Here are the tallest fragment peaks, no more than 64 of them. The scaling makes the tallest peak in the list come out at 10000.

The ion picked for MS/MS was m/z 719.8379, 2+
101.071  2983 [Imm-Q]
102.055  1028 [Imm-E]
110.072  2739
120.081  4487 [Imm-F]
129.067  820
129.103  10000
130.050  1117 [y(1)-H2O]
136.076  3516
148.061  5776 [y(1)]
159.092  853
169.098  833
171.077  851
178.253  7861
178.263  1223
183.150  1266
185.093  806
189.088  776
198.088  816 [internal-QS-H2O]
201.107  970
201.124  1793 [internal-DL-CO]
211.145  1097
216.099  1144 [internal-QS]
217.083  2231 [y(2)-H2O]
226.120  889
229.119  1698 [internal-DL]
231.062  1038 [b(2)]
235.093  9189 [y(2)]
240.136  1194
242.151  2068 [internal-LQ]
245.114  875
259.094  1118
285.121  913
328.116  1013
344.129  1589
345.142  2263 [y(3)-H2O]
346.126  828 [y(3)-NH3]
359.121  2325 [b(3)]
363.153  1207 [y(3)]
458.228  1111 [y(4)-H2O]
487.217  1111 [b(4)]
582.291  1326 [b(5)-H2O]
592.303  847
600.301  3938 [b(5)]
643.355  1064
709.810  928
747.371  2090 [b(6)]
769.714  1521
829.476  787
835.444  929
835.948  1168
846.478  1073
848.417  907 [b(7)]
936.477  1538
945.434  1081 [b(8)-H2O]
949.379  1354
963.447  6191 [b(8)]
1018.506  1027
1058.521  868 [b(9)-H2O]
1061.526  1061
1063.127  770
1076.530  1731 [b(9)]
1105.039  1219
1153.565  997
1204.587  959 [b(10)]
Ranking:
#1 DDQKIFTDLQSE 99%
Modified residues: none
Chemical formula: C61H95N15O25
Calculated mass: 1437.6624 Da
Explained intensity: 52%
Neutral mass: 1437.661 Da
Order taken from the database: none

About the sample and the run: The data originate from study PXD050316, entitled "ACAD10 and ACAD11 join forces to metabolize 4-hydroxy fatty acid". Sample from Homo sapiens. Enzyme: Glu-C. Tandem mass spectra were obtained on Orbitrap Fusion Lumos by means of HCD fragmentation.